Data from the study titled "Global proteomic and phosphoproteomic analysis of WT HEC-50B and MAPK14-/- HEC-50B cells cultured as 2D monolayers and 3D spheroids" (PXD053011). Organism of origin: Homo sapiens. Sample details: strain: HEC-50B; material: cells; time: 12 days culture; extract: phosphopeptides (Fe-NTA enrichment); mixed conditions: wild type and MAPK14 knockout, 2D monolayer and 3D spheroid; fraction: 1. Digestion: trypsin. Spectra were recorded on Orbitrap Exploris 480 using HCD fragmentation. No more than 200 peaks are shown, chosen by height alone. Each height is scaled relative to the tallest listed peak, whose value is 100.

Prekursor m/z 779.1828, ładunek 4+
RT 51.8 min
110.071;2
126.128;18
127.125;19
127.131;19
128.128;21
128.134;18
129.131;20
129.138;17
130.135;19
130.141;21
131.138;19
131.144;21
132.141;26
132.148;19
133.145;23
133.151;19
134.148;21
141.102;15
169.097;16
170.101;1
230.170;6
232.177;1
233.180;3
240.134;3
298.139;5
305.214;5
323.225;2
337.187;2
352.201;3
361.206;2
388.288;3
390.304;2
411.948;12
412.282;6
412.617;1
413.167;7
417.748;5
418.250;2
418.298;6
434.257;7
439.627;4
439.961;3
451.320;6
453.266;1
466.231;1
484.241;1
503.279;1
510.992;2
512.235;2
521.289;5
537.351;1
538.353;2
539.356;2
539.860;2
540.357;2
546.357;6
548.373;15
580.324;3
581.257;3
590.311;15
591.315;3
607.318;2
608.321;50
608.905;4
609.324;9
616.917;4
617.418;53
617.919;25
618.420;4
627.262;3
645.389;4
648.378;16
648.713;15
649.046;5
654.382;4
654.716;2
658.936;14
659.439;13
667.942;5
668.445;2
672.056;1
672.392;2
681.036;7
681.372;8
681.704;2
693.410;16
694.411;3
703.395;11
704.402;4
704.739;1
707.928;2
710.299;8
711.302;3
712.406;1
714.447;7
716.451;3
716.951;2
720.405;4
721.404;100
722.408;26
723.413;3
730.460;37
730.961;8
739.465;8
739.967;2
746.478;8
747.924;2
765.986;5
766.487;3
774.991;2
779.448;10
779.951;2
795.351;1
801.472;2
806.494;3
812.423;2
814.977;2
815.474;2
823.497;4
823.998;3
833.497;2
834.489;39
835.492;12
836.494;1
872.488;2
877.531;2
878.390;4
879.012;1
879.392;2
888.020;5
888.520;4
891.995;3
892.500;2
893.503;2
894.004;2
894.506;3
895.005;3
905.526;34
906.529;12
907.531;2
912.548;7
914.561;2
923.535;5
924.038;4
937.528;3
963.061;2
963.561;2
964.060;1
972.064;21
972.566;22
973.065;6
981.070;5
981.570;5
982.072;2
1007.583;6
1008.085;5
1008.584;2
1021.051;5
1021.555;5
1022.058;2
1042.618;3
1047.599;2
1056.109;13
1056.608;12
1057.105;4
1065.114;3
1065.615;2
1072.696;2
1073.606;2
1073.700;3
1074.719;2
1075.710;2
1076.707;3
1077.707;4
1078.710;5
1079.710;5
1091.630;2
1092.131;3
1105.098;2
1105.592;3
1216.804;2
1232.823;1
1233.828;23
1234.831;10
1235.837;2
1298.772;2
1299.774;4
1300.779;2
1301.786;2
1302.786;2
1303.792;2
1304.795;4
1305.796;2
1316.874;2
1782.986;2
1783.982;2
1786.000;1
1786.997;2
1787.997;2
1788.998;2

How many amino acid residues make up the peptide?
20 residues in total.

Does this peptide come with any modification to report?
Yes, this peptide carries a TMTpro tag on the N-terminus, phosphorylation on T15, a TMTpro tag on K19 and a TMTpro tag on K20.

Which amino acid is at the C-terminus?
Lysine, symbol K.

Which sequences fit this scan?
[TMTpro]-ESSIIAPAPAEDVDT[Phospho]PPRK[TMTpro]K[TMTpro]
Probability: 0.99

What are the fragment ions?
* 126.128 = reporter ion
* 127.125 = reporter ion
* 127.131 = reporter ion
* 128.128 = reporter ion
* 128.134 = reporter ion
* 129.131 = reporter ion
* 129.138 = reporter ion
* 130.135 = reporter ion
* 130.141 = reporter ion
* 131.138 = reporter ion
* 131.144 = reporter ion
* 132.141 = reporter ion
* 132.148 = reporter ion
* 133.145 = reporter ion
* 133.151 = reporter ion
* 134.148 = reporter ion
* 141.102 = internal AP-28
* 169.097 = internal AP
* 170.101 = internal AP isotope
* 240.134 = internal APA
* 298.139 = internal PAE
* 305.214 = tag ion
* 337.187 = internal APAP
* 411.948 = y(5)^3
* 412.282 = y(5)^3 isotope
* 412.617 = y(5)^3 2nd isotope
* 413.167 = internal PAED
* 434.257 = b(1)
* 451.320 = y(1)
* 466.231 = internal PAPAE
* 503.279 = b(2)-18
* 512.235 = internal PAEDV
* 521.289 = b(2)
* 580.324 = a(3)
* 581.257 = internal PAPAED
* 590.311 = b(3)-18
* 591.315 = b(3)-18 isotope
* 608.321 = b(3)
* 608.905 = y(5)-17^2
* 609.324 = b(3) isotope
* 617.418 = y(5)^2
* 617.919 = y(5)^2 isotope
* 618.420 = y(5)^2 2nd isotope
* 627.262 = internal PAEDVD
* 658.936 = y(6)-98^2
* 659.439 = y(6)-98^2 isotope
* 681.036 = y(12)^3
* 681.372 = y(12)^3 isotope
* 681.704 = y(12)^3 2nd isotope
* 693.410 = a(4)
* 694.411 = a(4) isotope
* 703.395 = b(4)-18
* 704.402 = b(4)-18 isotope
* 707.928 = y(6)^2
* 716.451 = y(7)-98^2
* 716.951 = y(7)-98^2 isotope
* 721.404 = b(4)
* 722.408 = b(4) isotope
* 723.413 = b(4) 2nd isotope
* 765.986 = y(8)-98^2
* 766.487 = y(8)-98^2 isotope
* 806.494 = a(5)
* 814.977 = y(8)^2
* 815.474 = y(8)^2 isotope
* 823.497 = y(9)-98^2
* 823.998 = y(9)-98^2 isotope
* 834.489 = b(5)
* 835.492 = b(5) isotope
* 836.494 = b(5) 2nd isotope
* 872.488 = y(9)^2
* 877.531 = a(6)
* 888.020 = y(10)-98^2
* 888.520 = y(10)-98^2 isotope
* 905.526 = b(6)
* 906.529 = b(6) isotope
* 907.531 = b(6) 2nd isotope
* 923.535 = y(11)-98^2
* 924.038 = y(11)-98^2 isotope
* 972.064 = y(12)-98^2
* 972.566 = y(12)-98^2 isotope
* 973.065 = y(12)-98^2 2nd isotope
* 1007.583 = y(13)-98^2
* 1008.085 = y(13)-98^2 isotope
* 1008.584 = y(13)-98^2 2nd isotope
* 1021.051 = y(12)^2
* 1021.555 = y(12)^2 isotope
* 1022.058 = y(12)^2 2nd isotope
* 1056.109 = y(14)-98^2
* 1056.608 = y(14)-98^2 isotope
* 1057.105 = y(14)-98^2 2nd isotope
* 1073.606 = b(8)
* 1091.630 = y(15)-98^2
* 1092.131 = y(15)-98^2 isotope
* 1105.098 = y(14)^2
* 1105.592 = y(14)^2 isotope
* 1216.804 = y(5)-17
* 1233.828 = y(5)
* 1234.831 = y(5) isotope
* 1235.837 = y(5) 2nd isotope
* 1316.874 = y(6)-98

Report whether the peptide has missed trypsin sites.
2, C-terminal to R18 and K19.

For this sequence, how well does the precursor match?
From the calculated m/z, 779.1821, an error of +1.0 ppm follows.